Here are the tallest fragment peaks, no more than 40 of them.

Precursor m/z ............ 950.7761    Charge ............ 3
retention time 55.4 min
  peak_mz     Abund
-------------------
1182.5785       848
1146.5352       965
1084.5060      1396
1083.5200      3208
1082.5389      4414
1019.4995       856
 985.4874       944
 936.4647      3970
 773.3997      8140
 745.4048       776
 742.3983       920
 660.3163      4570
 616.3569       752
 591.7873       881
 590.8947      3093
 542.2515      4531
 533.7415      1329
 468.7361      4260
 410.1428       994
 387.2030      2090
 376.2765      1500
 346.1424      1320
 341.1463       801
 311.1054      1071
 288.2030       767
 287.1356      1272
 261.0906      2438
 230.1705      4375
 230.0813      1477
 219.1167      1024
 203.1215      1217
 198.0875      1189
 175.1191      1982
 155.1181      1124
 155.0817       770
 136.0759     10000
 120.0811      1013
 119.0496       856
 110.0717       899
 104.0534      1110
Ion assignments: y1 +R 175.1191, y2 +L 288.2030, y10 1146.5352, b4 660.3163, b5 +L 773.3997, b6 +Y 936.4647, y6-CH4SO 742.3983, y9-CH4SO 985.4874, y10-CH4SO 1082.5389, b7-CH4SO 1019.4995, a5 745.4048, PG internal 155.0817, ME internal 261.0906, YM(+15.99) internal 311.1054, PGGE internal 341.1463, immonium M 104.0534, immonium H 110.0717, immonium F 120.0811, immonium Y 136.0759, intact tag 230.1705
Rank 1: (+229.16)-DNSNLYM(+15.99)VMEYVPGGEM(+15.99)FSHLR (probable)
Precursor mass error: +1.4 ppm
Matched intensity: 60%
Cleavages seen: 6 of 21
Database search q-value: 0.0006
Source protein: cAMP-dependent protein kinase catalytic subunit beta (Prkacb, P68181)
Species: Mus musculus
Neutral mass: 2849.306 Da

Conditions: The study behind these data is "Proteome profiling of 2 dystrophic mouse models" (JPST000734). The origin of the sample is Mus musculus. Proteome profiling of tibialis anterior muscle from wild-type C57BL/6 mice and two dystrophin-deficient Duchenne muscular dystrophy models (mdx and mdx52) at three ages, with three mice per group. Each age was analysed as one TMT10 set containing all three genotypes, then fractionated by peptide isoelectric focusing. Recorded for this sample: strain: C57BL/6 background; material: tibialis anterior muscle; health: mixed: healthy and Duchenne muscular dystrophy models; time: 16 weeks of age; multiplexed genotypes: wild type, mdx, mdx52 (3 mice each); fraction: IEF fraction 52. The digest was prepared with trypsin. Spectra were recorded on Q Exactive using HCD fragmentation.